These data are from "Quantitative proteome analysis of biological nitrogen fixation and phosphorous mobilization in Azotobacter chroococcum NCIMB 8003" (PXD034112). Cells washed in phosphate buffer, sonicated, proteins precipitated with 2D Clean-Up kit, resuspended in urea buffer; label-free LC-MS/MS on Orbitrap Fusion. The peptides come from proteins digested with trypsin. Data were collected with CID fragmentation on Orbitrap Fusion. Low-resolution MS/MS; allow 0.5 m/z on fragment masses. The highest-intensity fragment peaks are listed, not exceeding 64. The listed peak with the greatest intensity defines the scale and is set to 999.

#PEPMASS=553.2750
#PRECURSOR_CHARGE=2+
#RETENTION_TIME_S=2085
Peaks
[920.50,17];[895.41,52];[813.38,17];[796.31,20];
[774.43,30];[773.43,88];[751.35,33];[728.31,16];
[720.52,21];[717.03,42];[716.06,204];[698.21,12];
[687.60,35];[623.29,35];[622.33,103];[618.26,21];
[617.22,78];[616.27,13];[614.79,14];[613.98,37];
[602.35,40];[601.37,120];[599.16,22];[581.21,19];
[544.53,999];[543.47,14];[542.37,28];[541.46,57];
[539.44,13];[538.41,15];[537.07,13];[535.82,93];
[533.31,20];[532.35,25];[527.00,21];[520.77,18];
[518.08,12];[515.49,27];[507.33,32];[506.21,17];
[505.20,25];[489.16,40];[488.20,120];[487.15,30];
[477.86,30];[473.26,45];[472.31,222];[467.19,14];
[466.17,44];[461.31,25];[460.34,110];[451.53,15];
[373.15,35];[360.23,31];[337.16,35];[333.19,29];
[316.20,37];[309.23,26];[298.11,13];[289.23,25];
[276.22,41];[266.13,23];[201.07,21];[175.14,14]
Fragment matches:
- y1, 175.14
- y2, 276.22
- y4, 472.31
- y5, 601.37
- y7, 773.43
- b3, 333.19
- b5, 505.20
- b3-NH3, 316.20
- b4-NH3, 373.15
- b5-H2O, 487.15
- b5-NH3, 488.20
- b6-NH3, 617.22
- p-H2O++, 544.53
- y4 iso1, 473.26
- b5-NH3 iso1, 489.16
- y5 iso1, 602.35
- b6-NH3 iso1, 618.26
- y7 iso1, 774.43
ID: QGFGDEPVTR
Estimated confidence: very high
Modified residues: none
Precursor mass error: +14.0 ppm
Bond coverage: 5 of 9
Measured neutral mass: 1104.535 Da
Order not shown by the fragments: Q1-F3, G4-D5, P7-V8